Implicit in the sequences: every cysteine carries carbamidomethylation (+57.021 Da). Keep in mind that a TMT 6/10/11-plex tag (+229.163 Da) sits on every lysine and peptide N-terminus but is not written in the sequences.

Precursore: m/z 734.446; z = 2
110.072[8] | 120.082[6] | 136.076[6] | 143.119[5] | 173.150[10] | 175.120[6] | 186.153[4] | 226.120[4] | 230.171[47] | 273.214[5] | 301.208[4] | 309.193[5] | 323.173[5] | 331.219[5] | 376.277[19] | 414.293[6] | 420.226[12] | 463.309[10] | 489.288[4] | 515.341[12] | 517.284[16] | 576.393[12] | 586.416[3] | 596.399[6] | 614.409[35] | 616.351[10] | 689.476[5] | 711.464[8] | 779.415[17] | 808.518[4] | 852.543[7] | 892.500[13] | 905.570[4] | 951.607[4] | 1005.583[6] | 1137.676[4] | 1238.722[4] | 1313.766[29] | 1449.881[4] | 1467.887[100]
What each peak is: 136.076 is imm. Y, 230.171 is whole tag, 331.219 is b1, 376.277 is y1, 463.309 is y2, 489.288 is a3, 517.284 is b3, 576.393 is y3, 616.351 is b4, 689.476 is y4, 779.415 is b5, 852.543 is y5, 892.500 is b6, 951.607 is y6, 1005.583 is b7, 1137.676 is y8, 1467.887 is parent
Suggested sequence: TGEVYILSK, secure
Calculated mass: 1466.8750 Da; Matched intensity: 60%; Cleavages seen: 7 of 8; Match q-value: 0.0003; Organism: Cupriavidus necator; Precursor neutral mass: 1466.877 Da; Specificity: one end was not made by the enzyme; Order not shown by the fragments: G2-E3

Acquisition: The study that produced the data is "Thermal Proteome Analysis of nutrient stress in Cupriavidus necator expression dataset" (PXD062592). The sample analysed here came from Cupriavidus necator H16. Conditions of this sample: strain: H16; material: cells. Protease: trypsin. Run on Q Exactive. The peak lists were processed by MaxQuant, which moves fragments of known charge to their 1+ m/z.